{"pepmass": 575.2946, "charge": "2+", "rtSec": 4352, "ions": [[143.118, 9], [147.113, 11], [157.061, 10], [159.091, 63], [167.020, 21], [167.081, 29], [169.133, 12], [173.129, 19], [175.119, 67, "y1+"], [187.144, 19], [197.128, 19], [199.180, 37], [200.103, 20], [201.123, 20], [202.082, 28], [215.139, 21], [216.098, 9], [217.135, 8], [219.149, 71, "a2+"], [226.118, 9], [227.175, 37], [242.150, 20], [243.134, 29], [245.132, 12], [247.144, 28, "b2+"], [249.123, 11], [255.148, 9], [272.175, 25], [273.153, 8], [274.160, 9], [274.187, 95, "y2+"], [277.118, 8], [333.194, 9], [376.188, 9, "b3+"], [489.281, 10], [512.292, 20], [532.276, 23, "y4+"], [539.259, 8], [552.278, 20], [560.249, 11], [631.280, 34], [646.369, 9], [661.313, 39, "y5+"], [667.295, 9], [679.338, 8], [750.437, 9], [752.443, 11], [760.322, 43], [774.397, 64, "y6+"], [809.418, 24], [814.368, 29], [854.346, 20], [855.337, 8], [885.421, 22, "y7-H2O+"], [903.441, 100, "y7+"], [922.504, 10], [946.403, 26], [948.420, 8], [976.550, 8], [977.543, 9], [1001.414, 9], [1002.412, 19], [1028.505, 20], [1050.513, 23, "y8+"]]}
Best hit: VFELEEEVR (confidence 99%)
Mods: none
Molecular formula: C51H80N12O18
Precursor mass error: +2.9 ppm
Matched intensity: 37%
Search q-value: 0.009
Species: Rattus norvegicus
Observed mass: 1148.575 Da
Residues the ladder does not order: none

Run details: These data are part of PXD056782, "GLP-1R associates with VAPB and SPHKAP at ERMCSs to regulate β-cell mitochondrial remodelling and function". Organism of origin: Rattus norvegicus. The digestion used trypsin. Measured on Q Exactive (HCD).